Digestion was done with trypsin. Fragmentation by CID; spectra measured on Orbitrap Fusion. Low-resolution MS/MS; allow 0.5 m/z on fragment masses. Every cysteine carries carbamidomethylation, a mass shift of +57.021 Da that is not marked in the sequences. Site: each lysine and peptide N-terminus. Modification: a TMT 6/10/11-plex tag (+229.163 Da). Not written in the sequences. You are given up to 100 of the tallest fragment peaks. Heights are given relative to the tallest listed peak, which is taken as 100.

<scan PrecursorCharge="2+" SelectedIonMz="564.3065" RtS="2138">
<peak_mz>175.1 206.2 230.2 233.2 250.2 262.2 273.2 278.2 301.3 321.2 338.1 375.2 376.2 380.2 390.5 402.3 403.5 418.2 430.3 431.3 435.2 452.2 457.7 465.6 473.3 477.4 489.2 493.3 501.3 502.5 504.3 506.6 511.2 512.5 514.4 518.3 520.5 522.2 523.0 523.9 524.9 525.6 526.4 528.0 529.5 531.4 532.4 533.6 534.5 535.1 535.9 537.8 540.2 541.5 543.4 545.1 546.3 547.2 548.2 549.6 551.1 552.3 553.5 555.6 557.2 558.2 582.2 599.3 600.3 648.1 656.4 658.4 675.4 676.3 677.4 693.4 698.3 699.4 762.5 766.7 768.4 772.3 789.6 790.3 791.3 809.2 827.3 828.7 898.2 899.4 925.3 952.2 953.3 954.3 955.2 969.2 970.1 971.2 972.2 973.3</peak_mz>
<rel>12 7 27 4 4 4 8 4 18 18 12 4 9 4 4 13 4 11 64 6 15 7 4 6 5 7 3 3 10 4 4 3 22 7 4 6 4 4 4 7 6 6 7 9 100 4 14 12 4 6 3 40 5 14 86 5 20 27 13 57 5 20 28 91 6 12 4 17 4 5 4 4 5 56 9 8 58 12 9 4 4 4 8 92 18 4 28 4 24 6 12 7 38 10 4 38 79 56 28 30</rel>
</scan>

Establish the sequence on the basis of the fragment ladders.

The uncharged mass of the precursor at m/z 564.3065 (2+) is 1126.598 Da.

The y-ion series, read from the C-terminus, with a start of 19.018 (water plus a proton):
y1 175.1: +156.1 = R
y2 338.1: +163.0 = Y
y3 452.2: +114.1 = N
y4 599.3: +147.1 = F
y5 698.3: +99.0 = V
y6 827.3: +129.0 = E
Gap between the last y ion and the whole peptide (MH+): 300.3 = A with the terminal +229.16

Start at 1.007 (a proton) and follow the b series from the N-terminus:
b1 301.3: +300.3 = A with the terminal +229.16
b2 430.3: +129.0 = E
b3 529.5: +99.2 = V
b4 676.3: +146.8 = F
b5 790.3: +114.0 = N
b6 953.3: +163.0 = Y
Final b -> MH+ less water: 156.3 = R

This spectrum was matched to AEVFNYR, which has a computed mass of 1126.597 Da.

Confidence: 99%
Fragment assignments: 529.5 [b3]; 790.3 [b5]; 555.6 [p-H2O 2+]; 430.3 [b2]; 698.3 [y5]; 676.3 [b4]; 953.3 [b6]; 827.3 [y6]; 511.2 [b3-H2O]; 791.3 [b5 13C]; 301.3 [b1]; 599.3 [y4]; 435.2 [y3-NH3]; 402.3 [a2]; 699.4 [y5 13C]; 338.1 [y2]; 175.1 [y1]; 501.3 [a3]; 954.3 [b6 13C]; 677.4 [b4 13C]; 273.2 [a1]; 452.2 [y3]; 431.3 [b2 13C]; 600.3 [y4 13C]; 772.3 [b5-H2O]; 582.2 [y4-NH3]; 658.4 [b4-H2O]